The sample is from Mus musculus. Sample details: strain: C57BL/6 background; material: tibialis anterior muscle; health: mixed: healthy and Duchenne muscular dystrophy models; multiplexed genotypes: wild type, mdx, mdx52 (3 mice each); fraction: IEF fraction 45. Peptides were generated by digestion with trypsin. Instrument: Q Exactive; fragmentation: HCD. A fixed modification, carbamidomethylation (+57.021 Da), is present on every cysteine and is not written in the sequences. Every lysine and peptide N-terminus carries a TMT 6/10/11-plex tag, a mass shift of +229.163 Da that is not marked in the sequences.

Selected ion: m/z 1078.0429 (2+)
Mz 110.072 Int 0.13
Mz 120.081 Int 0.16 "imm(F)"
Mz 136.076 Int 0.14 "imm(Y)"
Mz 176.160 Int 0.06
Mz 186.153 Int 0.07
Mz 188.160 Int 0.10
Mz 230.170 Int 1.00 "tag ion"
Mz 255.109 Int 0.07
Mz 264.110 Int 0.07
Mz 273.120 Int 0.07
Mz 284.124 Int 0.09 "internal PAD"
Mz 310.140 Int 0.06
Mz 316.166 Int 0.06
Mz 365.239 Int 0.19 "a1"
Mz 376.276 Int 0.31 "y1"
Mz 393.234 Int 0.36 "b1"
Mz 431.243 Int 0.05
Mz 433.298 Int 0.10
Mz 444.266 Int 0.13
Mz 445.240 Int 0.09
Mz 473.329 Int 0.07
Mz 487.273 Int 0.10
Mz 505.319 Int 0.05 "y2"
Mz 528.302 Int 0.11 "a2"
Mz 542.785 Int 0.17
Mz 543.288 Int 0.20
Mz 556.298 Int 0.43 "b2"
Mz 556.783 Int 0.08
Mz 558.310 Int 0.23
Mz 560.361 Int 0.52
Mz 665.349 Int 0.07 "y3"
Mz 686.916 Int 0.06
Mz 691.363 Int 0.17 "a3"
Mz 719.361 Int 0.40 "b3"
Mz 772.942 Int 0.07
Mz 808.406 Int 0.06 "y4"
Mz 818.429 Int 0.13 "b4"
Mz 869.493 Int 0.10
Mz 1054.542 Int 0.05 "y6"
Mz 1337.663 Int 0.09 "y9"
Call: YYYVPADFVE[+14.0157]CEK (90%)
Modifications: methylation on E10; Elemental formula: C96[13C]8H149N17[15N]2O28S; Calculated monoisotopic mass: 2154.0749 Da; Precursor error: -1.7 ppm; Intensity explained: 59%; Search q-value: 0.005; Source protein: Phosphorylase b kinase regulatory subunit beta (Phkb, Q7TSH2); Protein positions: 401-413; Protein's organism: Mus musculus; Measured neutral mass: 2154.071 Da; Order not fixed by the main ion series: P5-D7, F8-V9